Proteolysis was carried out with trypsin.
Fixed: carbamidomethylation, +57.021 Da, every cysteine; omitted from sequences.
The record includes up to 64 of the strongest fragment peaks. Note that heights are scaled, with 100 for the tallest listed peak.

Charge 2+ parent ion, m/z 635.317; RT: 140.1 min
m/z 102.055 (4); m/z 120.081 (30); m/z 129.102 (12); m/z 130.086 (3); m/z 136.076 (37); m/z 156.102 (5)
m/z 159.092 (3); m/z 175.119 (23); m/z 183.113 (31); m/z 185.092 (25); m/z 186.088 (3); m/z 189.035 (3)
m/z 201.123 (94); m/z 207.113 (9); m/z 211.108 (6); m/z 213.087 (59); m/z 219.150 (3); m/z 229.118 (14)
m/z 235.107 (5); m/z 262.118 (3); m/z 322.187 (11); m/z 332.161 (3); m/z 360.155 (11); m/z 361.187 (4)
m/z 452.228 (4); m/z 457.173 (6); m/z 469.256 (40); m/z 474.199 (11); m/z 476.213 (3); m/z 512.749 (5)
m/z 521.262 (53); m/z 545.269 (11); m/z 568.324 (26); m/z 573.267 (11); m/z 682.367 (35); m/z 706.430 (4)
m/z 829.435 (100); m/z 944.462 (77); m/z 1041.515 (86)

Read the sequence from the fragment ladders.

In neutral form, the 2+ precursor at m/z 635.317 has a mass of 1268.619 Da.

y series (read from the C-terminus; start 19.018, water plus a proton):
y1 175.119: +156.101 = R
y2 322.187: +147.068 = F
y3 469.256: +147.069 = F
y4 568.324: +99.068 = V
y5 682.367: +114.043 = N
y6 829.435: +147.068 = F
y7 944.462: +115.027 = D
y8 1041.515: +97.053 = P
What is left from the last y ion to MH+: 228.11 = a gap (could be D + L/I, or E + V, or M + P, in either order)

What the steps support is [228.11]PDFNVFFR; they leave the rest open.

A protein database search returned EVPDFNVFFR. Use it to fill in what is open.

Gap 228.11 -> EV (228.111)
The peptide's calculated mass is 1268.619 Da.

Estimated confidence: very strong, 99%
Assigned peaks: a1 102.055, F immonium 120.081, y1 175.119, internal PD-CO 185.092, a2 201.123, b2-H2O 211.108, internal PD 213.087, b2 229.118, internal FN 262.118, y2 322.187, internal PDF 360.155, internal FNV 361.187, y3-NH3 452.228, y3 469.256, internal PDFN 474.199, internal DFNV 476.213, y8-NH3 2+ 512.749, y8 2+ 521.262, y4 568.324, internal PDFNV 573.267, y5 682.367, y6 829.435, y7 944.462, y8 1041.515